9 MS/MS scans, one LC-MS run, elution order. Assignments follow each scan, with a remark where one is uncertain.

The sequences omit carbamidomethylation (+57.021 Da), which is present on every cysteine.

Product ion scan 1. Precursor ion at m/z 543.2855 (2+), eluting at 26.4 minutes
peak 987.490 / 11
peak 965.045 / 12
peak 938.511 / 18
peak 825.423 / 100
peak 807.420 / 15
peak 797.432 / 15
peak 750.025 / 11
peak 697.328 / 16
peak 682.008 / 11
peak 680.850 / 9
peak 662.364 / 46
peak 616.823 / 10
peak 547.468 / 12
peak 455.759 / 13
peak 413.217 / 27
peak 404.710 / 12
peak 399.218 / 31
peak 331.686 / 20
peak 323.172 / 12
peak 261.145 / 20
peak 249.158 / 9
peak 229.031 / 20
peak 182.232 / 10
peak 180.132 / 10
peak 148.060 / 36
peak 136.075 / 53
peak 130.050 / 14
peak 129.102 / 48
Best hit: KPVHAEYLE
Match probability: 0.90
Lower-ranked matches: none found
Backbone bonds with an ion: 3 of 8
Observed mass: 1084.556 Da
Assigned peaks:
mz,ion
148.060,y1+
261.145,y2+
662.364,b6+
331.686,b6++
825.423,b7+
413.217,b7++
938.511,b8+
130.050,y1-H2O+
323.172,b6-NH3++
807.420,b7-H2O+
797.432,a7+
697.328,int PVHAEY
136.075,immonium Y

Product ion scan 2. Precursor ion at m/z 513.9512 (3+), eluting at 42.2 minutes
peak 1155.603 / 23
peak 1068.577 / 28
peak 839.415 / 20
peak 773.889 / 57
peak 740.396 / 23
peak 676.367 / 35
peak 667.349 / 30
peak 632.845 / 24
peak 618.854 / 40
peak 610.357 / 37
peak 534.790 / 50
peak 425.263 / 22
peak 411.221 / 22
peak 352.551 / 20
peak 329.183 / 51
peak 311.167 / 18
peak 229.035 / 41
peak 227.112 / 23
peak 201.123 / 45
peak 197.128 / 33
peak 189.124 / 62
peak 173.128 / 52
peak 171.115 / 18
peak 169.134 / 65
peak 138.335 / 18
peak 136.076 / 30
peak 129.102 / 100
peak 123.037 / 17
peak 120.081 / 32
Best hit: KAEPLASGKGEPVSLG
Match probability: 0.90
Lower-ranked matches: none found
Backbone bonds with an ion: 5 of 15
Observed mass: 1538.832 Da
Assigned peaks:
mz,ion
189.124,y2+
329.183,b3+
610.357,b6+
1068.577,b11+
534.790,b11++
632.845,b13++
676.367,b14++
171.115,y2-H2O+

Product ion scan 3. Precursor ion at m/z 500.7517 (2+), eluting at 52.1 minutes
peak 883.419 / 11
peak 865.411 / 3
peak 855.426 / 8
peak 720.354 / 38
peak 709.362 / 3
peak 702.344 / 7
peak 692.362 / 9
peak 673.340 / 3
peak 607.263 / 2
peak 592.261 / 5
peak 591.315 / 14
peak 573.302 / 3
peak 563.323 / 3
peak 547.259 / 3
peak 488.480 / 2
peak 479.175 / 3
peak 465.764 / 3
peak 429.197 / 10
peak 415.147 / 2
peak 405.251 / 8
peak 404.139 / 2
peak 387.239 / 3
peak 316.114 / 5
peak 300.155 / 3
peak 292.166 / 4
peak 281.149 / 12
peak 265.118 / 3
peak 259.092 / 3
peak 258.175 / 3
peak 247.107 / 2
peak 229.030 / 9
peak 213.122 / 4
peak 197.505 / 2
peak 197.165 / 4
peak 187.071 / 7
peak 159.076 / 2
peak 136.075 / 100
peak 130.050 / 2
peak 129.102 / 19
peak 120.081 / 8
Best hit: KYLGEEYV
Match probability: 0.99
Lower-ranked matches: none found
Backbone bonds with an ion: 5 of 7
Observed mass: 999.489 Da
Assigned peaks:
mz,ion
281.149,y2+
292.166,b2+
405.251,b3+
591.315,b5+
720.354,b6+
883.419,b7+
387.239,b3-H2O+
573.302,b5-H2O+
702.344,b6-H2O+
865.411,b7-H2O+
563.323,a5+
692.362,a6+
855.426,a7+
159.076,int GE-CO
187.071,int GE
259.092,int EE
300.155,int LGE
316.114,int GEE
429.197,int LGEE
479.175,int GEEY
136.075,immonium Y

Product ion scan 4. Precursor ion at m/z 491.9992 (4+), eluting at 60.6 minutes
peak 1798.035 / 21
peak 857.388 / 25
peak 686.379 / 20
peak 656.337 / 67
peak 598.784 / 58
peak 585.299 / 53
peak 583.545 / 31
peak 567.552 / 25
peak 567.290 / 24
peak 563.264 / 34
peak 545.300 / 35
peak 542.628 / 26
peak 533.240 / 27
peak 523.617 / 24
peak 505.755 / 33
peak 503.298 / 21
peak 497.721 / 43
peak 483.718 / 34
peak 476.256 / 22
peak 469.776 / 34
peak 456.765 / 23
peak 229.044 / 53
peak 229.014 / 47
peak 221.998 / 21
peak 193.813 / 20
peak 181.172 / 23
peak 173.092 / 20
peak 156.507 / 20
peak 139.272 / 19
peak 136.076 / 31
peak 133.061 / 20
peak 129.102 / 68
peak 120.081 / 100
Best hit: KNVQDAIADAEQRGEHAL
Match probability: 0.90
Lower-ranked matches: none found
Backbone bonds with an ion: 5 of 17
Observed mass: 1963.968 Da
Assigned peaks:
mz,ion
505.755,y9++
563.264,y10++
598.784,y11++
585.299,b5+
656.337,b6+
567.290,b5-H2O+

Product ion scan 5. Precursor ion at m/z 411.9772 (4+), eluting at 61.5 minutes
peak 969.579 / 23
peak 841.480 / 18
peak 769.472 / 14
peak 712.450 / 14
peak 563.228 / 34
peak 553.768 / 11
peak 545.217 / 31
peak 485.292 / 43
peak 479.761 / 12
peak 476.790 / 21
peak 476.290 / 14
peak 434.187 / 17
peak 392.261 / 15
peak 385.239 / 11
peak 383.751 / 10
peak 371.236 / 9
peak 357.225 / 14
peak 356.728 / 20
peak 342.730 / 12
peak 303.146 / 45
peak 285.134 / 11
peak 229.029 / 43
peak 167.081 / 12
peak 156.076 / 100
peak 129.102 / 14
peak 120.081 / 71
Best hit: KNIRTVVTGIEMFH
Match probability: 0.90
Lower-ranked matches: none found
Backbone bonds with an ion: 6 of 13
Observed mass: 1643.880 Da
Assigned peaks:
mz,ion
156.076,y1+
303.146,y2+
434.187,y3+
563.228,y4+
712.450,b6+
356.728,b6++
969.579,b9+
485.292,b9++
285.134,y2-H2O+
545.217,y4-H2O+
476.290,b9-H2O++
476.790,b9-NH3++
357.225,int RTV
120.081,immonium F

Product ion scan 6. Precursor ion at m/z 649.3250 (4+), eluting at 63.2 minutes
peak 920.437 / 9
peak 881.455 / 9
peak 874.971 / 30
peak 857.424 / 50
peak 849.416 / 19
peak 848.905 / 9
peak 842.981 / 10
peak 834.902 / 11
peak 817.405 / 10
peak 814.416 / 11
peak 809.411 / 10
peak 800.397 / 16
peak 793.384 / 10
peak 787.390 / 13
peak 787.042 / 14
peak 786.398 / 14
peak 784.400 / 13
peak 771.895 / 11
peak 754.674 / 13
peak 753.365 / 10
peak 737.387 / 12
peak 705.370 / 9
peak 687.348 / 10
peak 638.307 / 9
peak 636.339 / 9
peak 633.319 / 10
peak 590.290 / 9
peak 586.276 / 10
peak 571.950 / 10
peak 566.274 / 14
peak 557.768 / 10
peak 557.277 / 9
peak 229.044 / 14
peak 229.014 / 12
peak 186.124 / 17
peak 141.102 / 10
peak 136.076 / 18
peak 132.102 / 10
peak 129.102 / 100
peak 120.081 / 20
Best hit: KEGDRVEIRCLADGNPPPHFSIS
Match probability: 0.90
Lower-ranked matches: none found
Backbone bonds with an ion: 7 of 22
Observed mass: 2593.271 Da
Assigned peaks:
mz,ion
590.290,y5+
687.348,y6+
784.400,y7+
881.455,y8+
814.416,b7+
771.895,b13++
800.397,b14++
857.424,b15++
571.950,b15+++
705.370,b12-H2O++
848.905,b15-NH3++
566.274,int PPHFS
120.081,immonium F

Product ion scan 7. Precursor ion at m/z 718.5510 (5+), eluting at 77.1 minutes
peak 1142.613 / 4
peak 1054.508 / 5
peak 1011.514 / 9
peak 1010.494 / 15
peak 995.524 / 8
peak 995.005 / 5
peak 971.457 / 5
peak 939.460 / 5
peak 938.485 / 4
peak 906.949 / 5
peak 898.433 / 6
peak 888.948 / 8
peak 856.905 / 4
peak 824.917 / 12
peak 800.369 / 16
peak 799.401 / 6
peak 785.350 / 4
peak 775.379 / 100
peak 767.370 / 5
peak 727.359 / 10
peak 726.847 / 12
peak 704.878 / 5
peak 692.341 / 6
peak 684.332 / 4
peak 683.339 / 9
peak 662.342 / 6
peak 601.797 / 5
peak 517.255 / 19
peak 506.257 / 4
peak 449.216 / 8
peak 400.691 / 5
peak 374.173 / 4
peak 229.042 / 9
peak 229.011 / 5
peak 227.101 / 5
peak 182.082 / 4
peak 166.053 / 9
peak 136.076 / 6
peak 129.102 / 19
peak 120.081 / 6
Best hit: KHSSSCLPLPEFVDNTQVPSYCLNARGEGAVR
Match probability: 0.90
Lower-ranked matches: none found
Backbone bonds with an ion: 12 of 31
Observed mass: 3587.719 Da
Assigned peaks:
mz,ion
601.797,y11++
683.339,y12++
726.847,y13++
775.379,y14++
517.255,y14+++
824.917,y15++
888.948,y16++
939.460,y17++
800.369,b7+
400.691,b7++
449.216,b8++
1010.494,b9+
692.341,b12++
799.401,b14++
906.949,b16++
898.433,b16-NH3++
227.101,int PE
374.173,int PEF
120.081,immonium F
136.076,immonium Y

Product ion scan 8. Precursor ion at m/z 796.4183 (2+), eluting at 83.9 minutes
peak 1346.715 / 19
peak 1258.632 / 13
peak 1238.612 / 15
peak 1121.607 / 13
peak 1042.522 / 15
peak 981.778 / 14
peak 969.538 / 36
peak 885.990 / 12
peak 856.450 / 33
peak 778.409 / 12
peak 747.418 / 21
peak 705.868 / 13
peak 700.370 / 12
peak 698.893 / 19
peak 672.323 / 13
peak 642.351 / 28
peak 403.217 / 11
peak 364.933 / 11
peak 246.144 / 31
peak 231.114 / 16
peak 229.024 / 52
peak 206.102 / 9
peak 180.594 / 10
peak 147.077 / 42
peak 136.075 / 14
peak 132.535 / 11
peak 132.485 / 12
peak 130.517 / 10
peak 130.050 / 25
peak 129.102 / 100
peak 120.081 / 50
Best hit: KSINDNIAIFTEVQ
Match probability: 0.90
Lower-ranked matches: none found
Backbone bonds with an ion: 5 of 13
Observed mass: 1590.822 Da
Assigned peaks:
mz,ion
147.077,y1+
246.144,y2+
672.323,b6+
856.450,b8+
969.538,b9+
130.050,y1-NH3+
120.081,immonium F

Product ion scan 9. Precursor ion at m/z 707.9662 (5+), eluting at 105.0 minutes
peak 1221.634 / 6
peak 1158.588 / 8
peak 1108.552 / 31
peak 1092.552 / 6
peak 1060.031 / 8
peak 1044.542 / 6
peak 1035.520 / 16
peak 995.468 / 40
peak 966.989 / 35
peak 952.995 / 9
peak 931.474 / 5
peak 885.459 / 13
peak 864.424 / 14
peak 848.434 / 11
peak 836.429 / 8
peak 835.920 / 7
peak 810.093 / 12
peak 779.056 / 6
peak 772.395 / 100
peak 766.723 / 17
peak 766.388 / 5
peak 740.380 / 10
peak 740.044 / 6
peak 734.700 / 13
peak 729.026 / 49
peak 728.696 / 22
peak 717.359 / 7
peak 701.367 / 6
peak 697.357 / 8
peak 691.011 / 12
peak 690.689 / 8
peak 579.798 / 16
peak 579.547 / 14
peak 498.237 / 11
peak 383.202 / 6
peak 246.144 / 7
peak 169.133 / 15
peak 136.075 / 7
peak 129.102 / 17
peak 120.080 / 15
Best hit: KLAM[Oxidation]QEFMILPVGAANFREAMRIGAEVYHNL
Match probability: 0.70
Lower-ranked matches: KLAMQEFM[Oxidation]ILPVGAANFREAMRIGAEVYHNL - 0.20
Too few site-determining ions to place the modification firmly.
Observed mass: 3534.795 Da
Assigned peaks for the leading candidate:
mz,ion
246.144,y2+
383.202,y3+
1060.031,y19++
740.044,y20+++
772.395,y21+++
810.093,y22+++
717.359,b6+
864.424,b7+
995.468,b8+
498.237,b8++
1108.552,b9+
1221.634,b10+
931.474,b8-CH4SO+
836.429,a7+
120.080,immonium F
136.075,immonium Y
740.380,y20+++ iso1

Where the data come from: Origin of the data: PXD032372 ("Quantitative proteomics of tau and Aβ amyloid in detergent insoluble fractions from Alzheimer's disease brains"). Sample: Homo sapiens. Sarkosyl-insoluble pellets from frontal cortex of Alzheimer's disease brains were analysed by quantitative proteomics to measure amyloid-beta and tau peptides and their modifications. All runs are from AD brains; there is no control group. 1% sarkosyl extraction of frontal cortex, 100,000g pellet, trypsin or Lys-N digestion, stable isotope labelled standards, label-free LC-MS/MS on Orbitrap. Proteolysis was carried out with Lys-N. MS instrument: Orbitrap Eclipse | fragmentation: HCD.